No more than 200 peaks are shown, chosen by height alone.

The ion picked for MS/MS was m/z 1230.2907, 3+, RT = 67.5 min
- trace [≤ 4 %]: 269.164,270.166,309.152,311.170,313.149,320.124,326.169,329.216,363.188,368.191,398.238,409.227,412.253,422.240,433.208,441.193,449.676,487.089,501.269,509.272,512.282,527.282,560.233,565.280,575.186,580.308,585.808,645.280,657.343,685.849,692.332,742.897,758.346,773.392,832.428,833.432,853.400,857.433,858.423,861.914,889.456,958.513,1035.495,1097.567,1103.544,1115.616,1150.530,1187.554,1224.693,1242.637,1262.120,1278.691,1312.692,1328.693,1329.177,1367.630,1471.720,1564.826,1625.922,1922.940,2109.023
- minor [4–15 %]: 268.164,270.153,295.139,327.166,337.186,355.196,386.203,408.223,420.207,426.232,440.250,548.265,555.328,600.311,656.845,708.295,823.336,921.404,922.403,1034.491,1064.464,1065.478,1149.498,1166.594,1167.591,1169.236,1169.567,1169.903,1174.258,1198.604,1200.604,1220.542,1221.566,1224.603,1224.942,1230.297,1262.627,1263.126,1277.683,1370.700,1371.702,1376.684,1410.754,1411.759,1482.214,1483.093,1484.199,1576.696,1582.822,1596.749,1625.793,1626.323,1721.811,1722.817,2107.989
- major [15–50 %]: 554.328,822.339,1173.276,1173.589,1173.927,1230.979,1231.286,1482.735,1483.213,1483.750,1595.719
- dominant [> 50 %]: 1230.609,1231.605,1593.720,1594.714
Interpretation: TAPGLSAKPDIDGFLVGGASLKPEFADIVNC(cam)QGDTK
Confidence: 99%
Modifications: carbamidomethylation on C31
Molecular formula: C162H258N42O54S
Calculated monoisotopic mass: 3687.8454 Da
Precursor mass error: +1.3 ppm
From protein: Triosephosphate isomerase/glyceraldehyde-3-phosphate dehydrogenase (TPI-GapC3, Q9LE93)
Residues: 242-277
Species: Phaeodactylum tricornutum
Neutral mass: 3687.850 Da
Stretches of unproven order: T1-G4, A7-K8, P9-D12, G13-F14, G17-L21, P23-E24, A26-D27, D34-K36
Identified fragments: 1593.720 (y14) | 1594.714 (y14 13C) | 554.328 (internal-PGLSAK) | 1595.719 (y14 13C2) | 822.339 (y7) | 555.328 (internal-PGLSAK 13C) | 921.404 (y8) | 1034.491 (y9) | 1482.214 (y28++) | 1721.811 (y15) | 426.232 (internal-PGLSA) | 355.196 (b8-NH3++) | 268.164 (internal-PGL) | 708.295 (y6) | 420.207 (y4) | 1722.817 (y15 13C) | 1576.696 (y14-NH3) | 1582.822 (b16) | 1371.702 (b14 13C) | 1370.700 (b14) | 1220.542 (y11) | 440.250 (b5) | 1263.126 (y24++ 13C2) | 1224.603 (precursor-NH3+++) | 1166.594 (b12) | 1262.627 (y24++ 13C) | 1626.323 (b32-H2O++) | 823.336 (y7 13C) | 327.166 (b4) | 548.265 (y5) | 1224.942 (precursor-NH3+++ 13C) | 922.403 (y8 13C) | 1103.544 (y21++) | 580.308 (b7-H2O) | 560.233 (internal-PEFAD) | 1564.826 (b16-H2O) | 1367.630 (y12) | 422.240 (b5-H2O) | 1035.495 (y9 13C) | 329.216 (internal-SLK) | 1262.120 (y24++) | 527.282 (b6) | 326.169 (internal-PDI) | 509.272 (b6-H2O) | 412.253 (a5) | 685.849 (b14++) | 363.188 (y3) | 433.208 (internal-IDGF) | 320.124 (internal-DGF) | 309.152 (b4-H2O)

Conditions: The sample was sourced from Phaeodactylum tricornutum. Experimental condition: material: cells. Digestion was done with trypsin. Source instrument: Q Exactive Plus.